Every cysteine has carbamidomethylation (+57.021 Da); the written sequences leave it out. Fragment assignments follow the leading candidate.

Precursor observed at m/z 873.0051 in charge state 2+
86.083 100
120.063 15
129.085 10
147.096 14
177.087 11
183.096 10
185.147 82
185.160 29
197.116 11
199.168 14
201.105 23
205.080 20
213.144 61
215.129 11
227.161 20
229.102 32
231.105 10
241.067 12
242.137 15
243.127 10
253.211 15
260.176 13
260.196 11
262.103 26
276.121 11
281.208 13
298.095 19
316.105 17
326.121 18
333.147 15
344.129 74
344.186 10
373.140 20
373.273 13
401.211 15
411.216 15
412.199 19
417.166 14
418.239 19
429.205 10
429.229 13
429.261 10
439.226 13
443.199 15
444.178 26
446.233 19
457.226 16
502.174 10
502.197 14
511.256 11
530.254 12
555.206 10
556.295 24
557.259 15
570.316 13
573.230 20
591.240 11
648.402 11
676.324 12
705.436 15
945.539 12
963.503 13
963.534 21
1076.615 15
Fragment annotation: 260.20 = y2, 648.40 = y6, 705.44 = y7, 963.50 = y9, 1076.62 = y10, 556.30 = b5
Best match: IVLDDLIEEGFGALIK (probable)
Molecular formula: C81H133N17O25
Cleavages seen: 6 of 15
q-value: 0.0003
Measured neutral mass: 1743.996 Da
Order taken from the database: I1-D5, F11-L14, I15-K16

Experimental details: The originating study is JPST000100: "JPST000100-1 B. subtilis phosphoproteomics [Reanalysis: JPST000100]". The sample derives from Bacillus subtilis. Conditions of this sample: extract: phosphopeptide enrichment. Digestion protease: trypsin. Mass spectrometer used: TripleTOF 5600.